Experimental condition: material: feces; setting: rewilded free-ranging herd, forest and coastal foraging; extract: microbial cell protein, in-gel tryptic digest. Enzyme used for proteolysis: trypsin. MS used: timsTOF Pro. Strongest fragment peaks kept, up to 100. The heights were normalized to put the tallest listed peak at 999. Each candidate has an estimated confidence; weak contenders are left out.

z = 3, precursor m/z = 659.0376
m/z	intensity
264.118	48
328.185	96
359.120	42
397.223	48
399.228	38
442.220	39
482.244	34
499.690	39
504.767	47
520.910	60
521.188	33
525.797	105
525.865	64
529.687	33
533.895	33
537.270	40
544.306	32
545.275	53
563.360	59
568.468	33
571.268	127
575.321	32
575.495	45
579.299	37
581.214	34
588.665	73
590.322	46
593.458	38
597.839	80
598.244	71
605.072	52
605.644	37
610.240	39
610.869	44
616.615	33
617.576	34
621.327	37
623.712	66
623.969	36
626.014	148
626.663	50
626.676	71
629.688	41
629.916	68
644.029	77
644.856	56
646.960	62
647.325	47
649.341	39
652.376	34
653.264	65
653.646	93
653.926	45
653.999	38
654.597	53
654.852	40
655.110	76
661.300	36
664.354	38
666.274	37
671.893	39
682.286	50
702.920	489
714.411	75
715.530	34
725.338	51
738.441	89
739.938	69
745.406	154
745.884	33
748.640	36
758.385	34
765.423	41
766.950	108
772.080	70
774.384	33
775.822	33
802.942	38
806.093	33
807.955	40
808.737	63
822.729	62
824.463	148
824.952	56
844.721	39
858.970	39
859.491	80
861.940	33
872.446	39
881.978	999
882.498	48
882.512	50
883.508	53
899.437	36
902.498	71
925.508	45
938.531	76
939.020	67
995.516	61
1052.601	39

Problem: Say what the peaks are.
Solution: 575.321: y5, 925.508: y9, 702.920: y13++, 738.441: y14++, 766.950: y15++, 824.463: y16++, 881.978: y17++, 938.531: y18++, 626.014: y18+++, 328.185: b3, 571.268: b6, 525.797: b10++, 652.376: b13++, 765.423: b15++, 359.120: internal-DS(+27.99)GA

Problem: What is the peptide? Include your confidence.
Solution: VLDS(+27.99)GAPIRIPVGPETLGR
P(correct): 90%